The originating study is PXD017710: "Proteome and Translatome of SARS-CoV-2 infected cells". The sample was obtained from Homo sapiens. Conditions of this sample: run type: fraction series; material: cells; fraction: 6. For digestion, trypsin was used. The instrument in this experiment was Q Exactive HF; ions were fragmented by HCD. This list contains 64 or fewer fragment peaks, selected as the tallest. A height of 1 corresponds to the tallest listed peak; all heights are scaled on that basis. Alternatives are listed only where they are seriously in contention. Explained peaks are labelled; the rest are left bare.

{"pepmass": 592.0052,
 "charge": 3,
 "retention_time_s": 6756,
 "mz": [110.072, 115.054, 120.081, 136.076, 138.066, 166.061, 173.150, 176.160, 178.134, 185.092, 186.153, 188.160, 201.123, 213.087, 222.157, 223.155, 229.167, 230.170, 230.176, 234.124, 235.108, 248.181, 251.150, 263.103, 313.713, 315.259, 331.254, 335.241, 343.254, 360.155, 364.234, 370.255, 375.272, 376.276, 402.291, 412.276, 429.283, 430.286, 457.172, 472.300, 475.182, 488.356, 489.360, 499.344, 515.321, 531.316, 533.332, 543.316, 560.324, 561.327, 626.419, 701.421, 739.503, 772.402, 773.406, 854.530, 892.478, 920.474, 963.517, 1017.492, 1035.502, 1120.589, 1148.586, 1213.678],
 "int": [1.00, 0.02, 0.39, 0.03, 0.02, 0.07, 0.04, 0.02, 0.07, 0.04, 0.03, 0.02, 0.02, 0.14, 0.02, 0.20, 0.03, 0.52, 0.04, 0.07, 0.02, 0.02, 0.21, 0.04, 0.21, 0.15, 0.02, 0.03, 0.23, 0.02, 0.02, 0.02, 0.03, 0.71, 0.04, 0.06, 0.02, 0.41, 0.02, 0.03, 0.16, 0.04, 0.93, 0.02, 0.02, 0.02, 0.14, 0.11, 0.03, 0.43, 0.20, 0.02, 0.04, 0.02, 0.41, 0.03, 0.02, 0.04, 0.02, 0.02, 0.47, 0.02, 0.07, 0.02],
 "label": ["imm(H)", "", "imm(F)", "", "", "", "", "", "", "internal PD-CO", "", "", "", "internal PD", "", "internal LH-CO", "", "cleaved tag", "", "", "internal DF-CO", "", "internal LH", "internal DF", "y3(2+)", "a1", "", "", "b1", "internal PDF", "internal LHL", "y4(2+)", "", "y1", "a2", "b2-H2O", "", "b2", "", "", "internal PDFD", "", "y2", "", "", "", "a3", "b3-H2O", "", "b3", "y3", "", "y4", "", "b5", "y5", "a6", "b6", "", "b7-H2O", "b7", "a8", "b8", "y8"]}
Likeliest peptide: [TMT6plex]-ISMPDFDLHLK[TMT6plex]
ID confidence: high
Next best: none found
Theoretical neutral mass: 1772.9901 Da
Bonds covered: 9 of 10
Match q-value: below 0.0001
Organism: Homo sapiens
Measured neutral mass: 1772.994 Da
Order not shown by the fragments: P4-D5